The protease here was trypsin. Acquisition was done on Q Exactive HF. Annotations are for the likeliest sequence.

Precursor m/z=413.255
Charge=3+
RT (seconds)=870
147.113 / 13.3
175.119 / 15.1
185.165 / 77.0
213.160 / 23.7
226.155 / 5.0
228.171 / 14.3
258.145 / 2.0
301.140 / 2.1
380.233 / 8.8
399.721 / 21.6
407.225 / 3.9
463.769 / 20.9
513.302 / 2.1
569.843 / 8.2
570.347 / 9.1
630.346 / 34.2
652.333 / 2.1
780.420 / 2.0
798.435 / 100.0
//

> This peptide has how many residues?
11 residues long.

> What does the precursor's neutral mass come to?
1236.743 Da, which is the difference m/z − 1.00728 multiplied by 3.

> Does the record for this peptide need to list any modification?
None to report.

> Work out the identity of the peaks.
147.113 = y1; 185.165 = a2; 213.160 = b2; 226.155 = int(KP); 228.171 = int(VK); 258.145 = y2-H2O; 380.233 = y10^3; 399.721 = y7^2; 463.769 = y8^2; 513.302 = y9^2; 569.843 = y10^2; 570.347 = y10^2 isotope; 630.346 = y5; 652.333 = int(PAPKEE); 780.420 = y7-H2O; 798.435 = y7

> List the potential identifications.
VLVKPAPKEEK
Reliability: secure, 99%